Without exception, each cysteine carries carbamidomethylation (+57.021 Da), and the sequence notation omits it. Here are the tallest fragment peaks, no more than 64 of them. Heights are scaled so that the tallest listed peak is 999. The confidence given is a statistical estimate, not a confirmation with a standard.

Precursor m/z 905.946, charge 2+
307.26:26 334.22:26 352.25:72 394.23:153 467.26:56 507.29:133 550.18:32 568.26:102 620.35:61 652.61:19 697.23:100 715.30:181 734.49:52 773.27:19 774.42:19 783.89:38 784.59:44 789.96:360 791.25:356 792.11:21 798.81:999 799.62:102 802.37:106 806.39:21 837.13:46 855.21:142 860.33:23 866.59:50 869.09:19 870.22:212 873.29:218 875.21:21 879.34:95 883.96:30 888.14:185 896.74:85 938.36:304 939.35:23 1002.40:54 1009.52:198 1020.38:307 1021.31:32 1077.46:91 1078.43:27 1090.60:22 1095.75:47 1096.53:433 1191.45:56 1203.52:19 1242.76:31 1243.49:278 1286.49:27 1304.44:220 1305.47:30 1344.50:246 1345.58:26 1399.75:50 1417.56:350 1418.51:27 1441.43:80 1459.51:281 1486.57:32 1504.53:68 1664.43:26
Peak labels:
y2 +CK: 307.26
y3 +S: 394.23
y4 +L: 507.29
y5 +I: 620.35
y6 +N: 734.49
y7 +G: 791.25
y8 +F: 938.36
y9 +A: 1009.52
y10 +S: 1096.53
y11 +F: 1243.49
y12 +T: 1344.50
y13 +D: 1459.51
y14 2+ +H: 798.81
b3 +TLH: 352.25
b4 +D: 467.26
b5 +T: 568.26
b6 +F: 715.30
b7 +S: 802.37
b8 +A: 873.29
b9 +F: 1020.38
b10 +G: 1077.46
b11 +N: 1191.45
b12 +I: 1304.44
b13 +L: 1417.56
b14 +S: 1504.53
y7-H2O: 773.27
y14-H2O 2+: 789.96
b3-H2O: 334.22
b5-H2O: 550.18
b6-H2O: 697.23
b9-H2O: 1002.40
b12-H2O: 1286.49
b13-H2O: 1399.75
b14-H2O: 1486.57
b8-H2O or y15 2+: 855.21
p-H2O 2+: 896.74
y7 M+1: 792.11
y8 M+1: 939.35
b9 M+1: 1021.31
b12 M+1: 1305.47
y12 M+1: 1345.58
b13 M+1: 1418.51
Best hit: TLHDTFSAFGNILSCK - confident, 99%
Mods: only the fixed ones; Chemical formula: C80H123N21O25S; Calculated mass: 1809.8720 Da; Backbone bonds with an ion: 13 of 15; Measured neutral mass: 1809.877 Da

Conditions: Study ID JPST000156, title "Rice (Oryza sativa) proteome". Source organism: Oryza sativa. Conditions of this sample: material: undifferentiated cultured cells; extract: tryptic digest; fraction: IEF fraction 4. The protease used was trypsin. Which instrument? LTQ Orbitrap. Fragments were measured at unit resolution, so match them within 0.5 m/z.